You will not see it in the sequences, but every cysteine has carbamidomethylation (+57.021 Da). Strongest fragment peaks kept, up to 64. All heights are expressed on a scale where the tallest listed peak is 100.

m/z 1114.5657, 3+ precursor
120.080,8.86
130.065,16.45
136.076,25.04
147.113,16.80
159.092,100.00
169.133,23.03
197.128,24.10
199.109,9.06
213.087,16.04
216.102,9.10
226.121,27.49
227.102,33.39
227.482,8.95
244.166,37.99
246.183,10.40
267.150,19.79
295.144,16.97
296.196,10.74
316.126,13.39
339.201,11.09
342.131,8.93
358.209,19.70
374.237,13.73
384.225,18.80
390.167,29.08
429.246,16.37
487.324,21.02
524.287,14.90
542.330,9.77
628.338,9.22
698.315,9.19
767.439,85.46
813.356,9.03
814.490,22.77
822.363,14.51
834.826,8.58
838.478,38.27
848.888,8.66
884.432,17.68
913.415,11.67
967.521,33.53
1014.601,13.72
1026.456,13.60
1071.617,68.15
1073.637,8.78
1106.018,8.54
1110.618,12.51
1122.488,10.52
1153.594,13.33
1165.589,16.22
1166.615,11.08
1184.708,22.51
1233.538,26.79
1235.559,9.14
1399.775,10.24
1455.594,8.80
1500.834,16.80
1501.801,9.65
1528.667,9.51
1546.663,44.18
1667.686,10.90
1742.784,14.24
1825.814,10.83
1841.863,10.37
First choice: FFVDGQWTHDPSEPVVTSQLGTVNNVIQVK
Confidence: 0.99
Modifications: none
Formula: C151H229N39O47
Precursor error: +0.7 ppm
Intensity explained: 52%
Species: Bos taurus
Neutral mass: 3340.675 Da
Order not fixed by the main ion series: V3-D10, P11-E13, S18-Q19, T22-V23, N24-V26
Fragment annotation: F immonium (120.080), y1 (147.113), W immonium (159.092), int PV-CO (169.133), int PV (197.128), int EP-CO (199.109), int DP (213.087), int EP (227.102), y4 2+ (244.166), y2 (246.183), a2 (267.150), b2 (295.144), int PVV (296.196), y3 (374.237), y4 (487.324), b14-H2O 2+ (813.356), y7 (814.490), b14 2+ (822.363), y9 (1014.601), y10 (1071.617), y11 (1184.708), b10 (1233.538), y13 (1399.775), y14 (1500.834), b13-H2O (1528.667), b13 (1546.663), b15 (1742.784), b16 (1841.863)

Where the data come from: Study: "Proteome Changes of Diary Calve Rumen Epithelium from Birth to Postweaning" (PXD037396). The sample comes from Bos taurus. Sample conditions: strain: Holstein; material: rumen epithelium. Protease for the digest: trypsin. Acquisition: HCD on Q Exactive HF.